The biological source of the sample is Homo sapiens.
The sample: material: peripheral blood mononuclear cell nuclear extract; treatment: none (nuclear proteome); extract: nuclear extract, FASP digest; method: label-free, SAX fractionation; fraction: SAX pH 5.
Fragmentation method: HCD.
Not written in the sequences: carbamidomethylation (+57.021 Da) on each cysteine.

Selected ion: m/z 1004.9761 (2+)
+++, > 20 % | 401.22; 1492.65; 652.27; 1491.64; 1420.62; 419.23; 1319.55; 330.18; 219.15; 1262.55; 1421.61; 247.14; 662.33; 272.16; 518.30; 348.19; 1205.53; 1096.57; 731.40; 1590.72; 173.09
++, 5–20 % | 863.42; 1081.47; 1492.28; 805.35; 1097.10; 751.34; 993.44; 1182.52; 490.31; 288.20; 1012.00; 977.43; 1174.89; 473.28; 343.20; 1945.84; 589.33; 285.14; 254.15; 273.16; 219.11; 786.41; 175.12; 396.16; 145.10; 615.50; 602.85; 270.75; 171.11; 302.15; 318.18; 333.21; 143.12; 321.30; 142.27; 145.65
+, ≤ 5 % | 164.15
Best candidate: FVTAVATGGPDNQVHFEGY (prob. 0.99)
Mods: none
Theoretical neutral mass: 2007.9327 Da
Precursor error: +2.5 ppm
Explained intensity: 72%
Bonds covered: 11 of 18
Protein's organism: Homo sapiens
Neutral mass: 2007.938 Da
Order not fixed by the main ion series: F1-V2, P10-D11, N12-Q13, H15-Y19
Peaks accounted for: [(143.12, "internal AV-CO"), (145.10, "internal TA-CO"), (171.11, "internal AV"), (173.09, "internal TA"), (219.15, "a2"), (247.14, "b2"), (254.15, "internal VTA-H2O"), (272.16, "internal VTA"), (285.14, "internal HF"), (330.18, "b3-H2O"), (343.20, "internal TAVA"), (348.19, "b3"), (401.22, "b4-H2O"), (419.23, "b4"), (518.30, "b5"), (589.33, "b6"), (652.27, "y5"), (751.34, "y6"), (786.41, "b9-H2O"), (993.44, "y8"), (1205.53, "y10"), (1262.55, "y11"), (1319.55, "y12"), (1420.62, "y13"), (1491.64, "y14"), (1492.65, "y14+i"), (1590.72, "y15")]